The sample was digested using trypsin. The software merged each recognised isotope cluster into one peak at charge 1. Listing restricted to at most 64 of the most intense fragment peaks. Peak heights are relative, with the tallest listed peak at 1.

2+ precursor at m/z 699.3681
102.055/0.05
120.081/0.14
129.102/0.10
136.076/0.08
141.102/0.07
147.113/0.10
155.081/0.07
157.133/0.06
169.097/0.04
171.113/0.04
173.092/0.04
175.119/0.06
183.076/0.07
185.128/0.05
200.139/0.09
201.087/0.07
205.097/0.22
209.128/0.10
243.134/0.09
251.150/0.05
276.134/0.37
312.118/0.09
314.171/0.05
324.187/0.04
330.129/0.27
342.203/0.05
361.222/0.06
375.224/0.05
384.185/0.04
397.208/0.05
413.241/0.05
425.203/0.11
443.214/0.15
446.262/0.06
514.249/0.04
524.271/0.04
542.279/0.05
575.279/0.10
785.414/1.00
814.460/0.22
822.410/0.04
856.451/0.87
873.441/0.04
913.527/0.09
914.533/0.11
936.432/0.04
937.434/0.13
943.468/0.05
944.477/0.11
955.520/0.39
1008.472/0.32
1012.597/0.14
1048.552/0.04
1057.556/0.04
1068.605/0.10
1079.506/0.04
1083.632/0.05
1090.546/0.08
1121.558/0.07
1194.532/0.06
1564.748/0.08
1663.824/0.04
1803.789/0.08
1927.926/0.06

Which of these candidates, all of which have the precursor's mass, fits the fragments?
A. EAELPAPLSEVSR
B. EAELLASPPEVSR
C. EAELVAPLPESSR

Option C.

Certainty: 0.99
Fragment ions:
175.119,y1 +R
575.279,y5
785.414,y7 +PL
856.451,y8 +A
955.520,y9 +V
1068.605,y10 +L
201.087,b2 +EA
330.129,b3 +E
443.214,b4 +L
542.279,b5 +V
183.076,b2-H2O
312.118,b3-H2O
425.203,b4-H2O
524.271,b5-H2O
102.055,a1
173.092,a2
141.102,internal-AP-CO
169.097,internal-AP
171.113,internal-VA
243.134,internal-EL
314.171,internal-AEL
342.203,internal-ELV
413.241,internal-AELV